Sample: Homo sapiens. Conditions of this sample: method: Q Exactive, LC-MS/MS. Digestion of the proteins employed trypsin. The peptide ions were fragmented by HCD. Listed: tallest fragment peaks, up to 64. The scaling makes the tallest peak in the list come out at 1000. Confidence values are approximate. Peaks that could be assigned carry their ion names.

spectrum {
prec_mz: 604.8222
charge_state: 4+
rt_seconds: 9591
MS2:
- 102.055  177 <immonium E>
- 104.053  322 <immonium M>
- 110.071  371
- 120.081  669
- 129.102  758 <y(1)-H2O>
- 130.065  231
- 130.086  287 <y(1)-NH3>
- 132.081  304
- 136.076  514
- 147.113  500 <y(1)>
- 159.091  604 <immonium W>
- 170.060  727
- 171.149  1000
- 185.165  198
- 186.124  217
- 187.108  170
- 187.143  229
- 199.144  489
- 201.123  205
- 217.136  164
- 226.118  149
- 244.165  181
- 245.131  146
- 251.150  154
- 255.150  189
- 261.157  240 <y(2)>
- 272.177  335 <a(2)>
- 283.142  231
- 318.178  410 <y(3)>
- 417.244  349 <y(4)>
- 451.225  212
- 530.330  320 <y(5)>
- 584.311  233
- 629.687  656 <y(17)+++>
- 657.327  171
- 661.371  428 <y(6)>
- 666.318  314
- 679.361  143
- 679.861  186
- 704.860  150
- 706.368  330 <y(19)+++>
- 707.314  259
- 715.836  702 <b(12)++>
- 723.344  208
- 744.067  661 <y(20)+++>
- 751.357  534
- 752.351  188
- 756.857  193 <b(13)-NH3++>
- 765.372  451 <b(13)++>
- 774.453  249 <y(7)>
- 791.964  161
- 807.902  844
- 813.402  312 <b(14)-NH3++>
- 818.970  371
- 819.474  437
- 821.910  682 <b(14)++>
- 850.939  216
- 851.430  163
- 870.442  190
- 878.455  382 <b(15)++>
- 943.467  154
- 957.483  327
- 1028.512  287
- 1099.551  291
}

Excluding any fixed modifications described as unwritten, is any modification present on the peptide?
The answer is no.

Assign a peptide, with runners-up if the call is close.
WIDDVRTERGSDVIIMLVGNK
Probability: 0.99
Competing matches: nothing close

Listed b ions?
b12, b13, b14 and b15.